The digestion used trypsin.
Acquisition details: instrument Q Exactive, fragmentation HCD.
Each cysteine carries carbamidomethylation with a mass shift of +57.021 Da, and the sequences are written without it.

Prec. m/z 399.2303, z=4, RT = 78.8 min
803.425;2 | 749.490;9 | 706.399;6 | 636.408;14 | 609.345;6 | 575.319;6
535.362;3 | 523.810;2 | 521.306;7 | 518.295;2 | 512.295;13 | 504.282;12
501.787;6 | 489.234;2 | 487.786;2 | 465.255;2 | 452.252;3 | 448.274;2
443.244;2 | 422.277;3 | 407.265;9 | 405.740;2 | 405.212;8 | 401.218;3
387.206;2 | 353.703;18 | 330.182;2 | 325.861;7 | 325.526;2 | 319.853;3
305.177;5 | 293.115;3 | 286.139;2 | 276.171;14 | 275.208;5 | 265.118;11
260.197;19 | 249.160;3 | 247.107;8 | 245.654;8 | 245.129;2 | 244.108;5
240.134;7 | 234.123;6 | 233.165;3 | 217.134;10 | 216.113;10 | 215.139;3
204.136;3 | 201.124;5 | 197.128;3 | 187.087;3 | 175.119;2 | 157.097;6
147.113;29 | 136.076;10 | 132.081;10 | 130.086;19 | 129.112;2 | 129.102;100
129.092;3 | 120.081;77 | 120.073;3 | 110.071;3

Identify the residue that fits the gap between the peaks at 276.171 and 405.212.
With a residue mass of 129.043, glutamate (E) matches the gap of 129.041.

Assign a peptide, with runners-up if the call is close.
1. FKEIQKEVANFLK (confidence 99%)

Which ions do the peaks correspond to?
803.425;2 y7-17 | 749.490;9 unassigned | 706.399;6 unassigned | 636.408;14 unassigned | 609.345;6 unassigned | 575.319;6 y5-17
535.362;3 unassigned | 523.810;2 unassigned | 521.306;7 y4 | 518.295;2 b4 | 512.295;13 unassigned | 504.282;12 y4-17
501.787;6 b8^2+ | 489.234;2 unassigned | 487.786;2 unassigned | 465.255;2 unassigned | 452.252;3 b7^2+ | 448.274;2 unassigned
443.244;2 b7-18^2+ | 422.277;3 unassigned | 407.265;9 y3 | 405.740;2 unassigned | 405.212;8 b3 | 401.218;3 unassigned
387.206;2 b3-18 | 353.703;18 unassigned | 330.182;2 unassigned | 325.861;7 unassigned | 325.526;2 unassigned | 319.853;3 unassigned
305.177;5 unassigned | 293.115;3 unassigned | 286.139;2 unassigned | 276.171;14 b2 | 275.208;5 unassigned | 265.118;11 unassigned
260.197;19 y2 | 249.160;3 unassigned | 247.107;8 unassigned | 245.654;8 unassigned | 245.129;2 unassigned | 244.108;5 unassigned
240.134;7 unassigned | 234.123;6 unassigned | 233.165;3 unassigned | 217.134;10 unassigned | 216.113;10 unassigned | 215.139;3 unassigned
204.136;3 y3^2+ | 201.124;5 unassigned | 197.128;3 unassigned | 187.087;3 unassigned | 175.119;2 unassigned | 157.097;6 unassigned
147.113;29 y1 | 136.076;10 unassigned | 132.081;10 unassigned | 130.086;19 y1-17 | 129.112;2 unassigned | 129.102;100 y1-18
129.092;3 unassigned | 120.081;77 imm F | 120.073;3 unassigned | 110.071;3 unassigned

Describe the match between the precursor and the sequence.
The m/z calculates to 399.2304, so the error is -0.3 ppm.

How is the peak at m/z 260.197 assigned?
m/z 260.197: y2, the last 2 residues (LK), charge 1+.